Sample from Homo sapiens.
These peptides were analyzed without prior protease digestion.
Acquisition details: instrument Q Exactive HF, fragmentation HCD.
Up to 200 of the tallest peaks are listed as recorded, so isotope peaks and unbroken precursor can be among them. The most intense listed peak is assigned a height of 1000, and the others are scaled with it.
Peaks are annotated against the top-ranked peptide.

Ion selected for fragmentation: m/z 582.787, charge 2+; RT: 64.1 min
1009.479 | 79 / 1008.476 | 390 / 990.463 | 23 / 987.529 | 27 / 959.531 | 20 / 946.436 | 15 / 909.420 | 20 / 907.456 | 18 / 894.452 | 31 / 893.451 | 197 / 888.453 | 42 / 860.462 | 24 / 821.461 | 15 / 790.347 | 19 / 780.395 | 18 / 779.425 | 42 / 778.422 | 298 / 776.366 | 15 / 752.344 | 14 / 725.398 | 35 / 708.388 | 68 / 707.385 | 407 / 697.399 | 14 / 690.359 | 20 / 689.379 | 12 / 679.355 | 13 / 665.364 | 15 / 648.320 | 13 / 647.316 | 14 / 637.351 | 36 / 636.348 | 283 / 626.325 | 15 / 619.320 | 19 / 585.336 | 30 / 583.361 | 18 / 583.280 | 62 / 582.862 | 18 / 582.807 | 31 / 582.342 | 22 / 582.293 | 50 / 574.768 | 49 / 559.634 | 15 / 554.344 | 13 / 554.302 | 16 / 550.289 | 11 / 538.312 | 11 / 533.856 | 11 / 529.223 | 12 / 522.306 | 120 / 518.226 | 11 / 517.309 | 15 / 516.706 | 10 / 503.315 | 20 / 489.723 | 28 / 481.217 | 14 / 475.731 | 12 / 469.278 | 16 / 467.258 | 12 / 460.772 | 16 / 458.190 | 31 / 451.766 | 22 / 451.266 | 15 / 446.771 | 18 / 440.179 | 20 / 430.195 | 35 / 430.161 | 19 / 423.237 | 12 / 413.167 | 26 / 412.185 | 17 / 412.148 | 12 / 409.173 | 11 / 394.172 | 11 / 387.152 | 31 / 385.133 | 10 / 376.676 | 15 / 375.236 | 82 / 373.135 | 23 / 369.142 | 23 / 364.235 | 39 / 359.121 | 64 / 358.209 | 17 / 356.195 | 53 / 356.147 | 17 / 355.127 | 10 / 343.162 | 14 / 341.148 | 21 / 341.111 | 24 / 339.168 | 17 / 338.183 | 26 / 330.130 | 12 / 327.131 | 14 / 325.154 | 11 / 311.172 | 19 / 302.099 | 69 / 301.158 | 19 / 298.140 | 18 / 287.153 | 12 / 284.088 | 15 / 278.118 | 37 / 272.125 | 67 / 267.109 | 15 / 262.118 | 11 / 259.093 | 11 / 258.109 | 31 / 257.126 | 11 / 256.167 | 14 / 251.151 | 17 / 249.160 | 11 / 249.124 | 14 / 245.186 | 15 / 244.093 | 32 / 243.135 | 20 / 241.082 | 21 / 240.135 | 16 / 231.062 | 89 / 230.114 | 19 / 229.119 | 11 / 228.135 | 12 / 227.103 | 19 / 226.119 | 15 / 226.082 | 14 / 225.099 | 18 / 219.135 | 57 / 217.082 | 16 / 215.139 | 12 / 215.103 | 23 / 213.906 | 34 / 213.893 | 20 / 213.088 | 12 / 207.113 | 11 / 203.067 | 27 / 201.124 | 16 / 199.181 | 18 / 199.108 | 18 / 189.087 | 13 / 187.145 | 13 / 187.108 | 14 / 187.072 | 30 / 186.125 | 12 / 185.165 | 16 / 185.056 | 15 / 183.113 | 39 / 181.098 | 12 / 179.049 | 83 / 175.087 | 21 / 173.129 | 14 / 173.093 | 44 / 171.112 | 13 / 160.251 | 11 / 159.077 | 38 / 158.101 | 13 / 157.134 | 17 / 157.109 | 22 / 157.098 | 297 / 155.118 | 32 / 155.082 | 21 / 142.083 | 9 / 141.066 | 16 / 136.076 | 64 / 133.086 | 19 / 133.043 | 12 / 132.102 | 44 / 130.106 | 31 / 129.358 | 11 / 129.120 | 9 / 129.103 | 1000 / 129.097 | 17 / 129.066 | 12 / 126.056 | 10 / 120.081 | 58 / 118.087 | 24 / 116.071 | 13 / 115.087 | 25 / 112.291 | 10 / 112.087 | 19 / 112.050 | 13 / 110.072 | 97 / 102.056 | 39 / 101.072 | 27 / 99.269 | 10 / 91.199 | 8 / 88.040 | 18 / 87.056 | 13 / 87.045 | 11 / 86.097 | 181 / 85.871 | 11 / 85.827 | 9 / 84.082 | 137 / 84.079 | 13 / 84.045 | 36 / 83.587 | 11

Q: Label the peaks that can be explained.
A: y(1) +V = 118.09, y(2) +T = 219.14, y(3) +R = 375.24, y(4) +F = 522.31, y(5) +N = 636.35, y(6) +A = 707.39, y(7) +A = 778.42, y(8) +D = 893.45, y(9) +D = 1008.48, b(2) +GV = 157.10, b(3) +D = 272.13, b(4) +D = 387.15, b(5) +A = 458.19, b(6) +A = 529.22, b(9) +NFR = 946.44, y(2)-H2O = 201.12, y(3)-NH3 = 358.21, y(5)-NH3 = 619.32, y(6)-H2O = 689.38, y(6)-NH3 = 690.36, y(9)-H2O = 990.46, b(4)-H2O = 369.14, b(5)-H2O = 440.18, a(2) = 129.10, a(5) = 430.20, int DA-CO = 159.08, int DA = 187.07, int VD-CO = 187.11, int DD-CO = 203.07, int VD = 215.10, int DD = 231.06, int AAN = 257.13, int DAA = 258.11, int NF = 262.12, int DDA = 302.10, int VDD = 330.13, int DDAA = 373.14, imm N = 87.06, imm D = 88.04, imm R-NH3 = 112.09, imm F = 120.08, a(2) isotope = 130.11, b(2) isotope = 158.10, y(5) isotope = 637.35, y(6) isotope = 708.39, y(7) isotope = 779.43, y(8) isotope = 894.45, y(9) isotope = 1009.48

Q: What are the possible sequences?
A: GVDDAANFRTV
Conf.: 0.99
Runners-up: none

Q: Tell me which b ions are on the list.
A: b2, b3, b4, b5, b6 and b9.

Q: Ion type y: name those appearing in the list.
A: y1, y2, y3, y4, y5, y6, y7, y8 and y9.

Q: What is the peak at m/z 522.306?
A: m/z 522.306 = y(4); the last 4 residues (FRTV), charge 1+.

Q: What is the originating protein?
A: Unconventional myosin-Ib (MYO1B, O43795), residues 244 to 254.